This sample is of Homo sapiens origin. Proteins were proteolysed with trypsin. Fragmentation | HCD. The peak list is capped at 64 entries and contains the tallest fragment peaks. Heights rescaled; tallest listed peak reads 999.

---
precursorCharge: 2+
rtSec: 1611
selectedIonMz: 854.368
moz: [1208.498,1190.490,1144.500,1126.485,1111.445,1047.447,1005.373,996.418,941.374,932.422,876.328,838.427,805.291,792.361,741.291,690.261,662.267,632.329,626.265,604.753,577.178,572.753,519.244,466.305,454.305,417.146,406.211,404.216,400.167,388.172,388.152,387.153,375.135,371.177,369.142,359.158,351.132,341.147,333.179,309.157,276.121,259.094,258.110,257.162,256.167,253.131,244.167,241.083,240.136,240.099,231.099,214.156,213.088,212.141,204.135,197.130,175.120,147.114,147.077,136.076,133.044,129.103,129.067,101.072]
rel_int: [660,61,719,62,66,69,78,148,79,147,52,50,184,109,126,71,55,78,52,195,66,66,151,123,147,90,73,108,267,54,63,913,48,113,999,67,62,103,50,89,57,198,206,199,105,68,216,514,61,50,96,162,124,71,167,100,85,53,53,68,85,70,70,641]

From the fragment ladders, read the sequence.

For precursor m/z 854.368 and charge 2+: neutral mass 1706.721 Da.

y ladder as read from the C-terminus, with water plus a proton (19.018) as the base:
y1 147.114: +128.096 = K
y2 204.135: +57.021 = G
y3 333.179: +129.044 = E
y4 404.216: +71.037 = A
y5 519.244: +115.028 = D
y6 632.329: +113.085 = L/I
y7 792.361: +160.032 = C(+57.02)
y9 996.418: +204.057 = a gap, perhaps G + M(+15.99)
y10 1111.445: +115.027 = D
y11 1208.498: +97.053 = P
The gap from the last y ion to the whole peptide (MH+) is 499.23, which corresponds to residues left unassigned

b series from the N-terminal end, starting value H+ (1.007):
b2 259.094: +258.087 = a mass that would fit E + E
b3 387.153: +128.059 = Q

Across the two ladders, b 387.153 to the complement of y 1208.498: 113.09 = L/I

Combined: [258.087 Da]QLPD[204.057 Da]C(cam)LDAEGK. These steps give only the mass of each gap. Any L could be I.

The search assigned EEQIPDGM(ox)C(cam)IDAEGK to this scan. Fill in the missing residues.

- EE: calculated 258.085, observed 258.087
- GM(ox): calculated 204.057, observed 204.057
Calculated mass 1706.713 Da; observed 1706.721 Da.

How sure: firm
Ions assigned: immonium Q (101.072), y1-H2O (129.103), immonium C(cam) (133.044), y1 (147.114), y2 (204.135), int PD (213.088), a2 (231.099), int EQ-H2O (240.099), b2-H2O (241.083), int EQ (258.110), b2 (259.094), y3 (333.179), a3 (359.158), b3-H2O (369.142), b3 (387.153), y7-NH3²⁺ (388.172), y4 (404.216), int PDGM(ox) (417.146), y5 (519.244), y11-CH4SO²⁺ (572.753), int PDGM(ox)C(cam) (577.178), y11²⁺ (604.753), y6 (632.329), int PDGM(ox)C(cam)I (690.261), y7 (792.361), y9-CH4SO (932.422), y9 (996.418), y10-CH4SO (1047.447), y10 (1111.445), y11-CH4SO (1144.500), y11-H2O (1190.490), y11 (1208.498)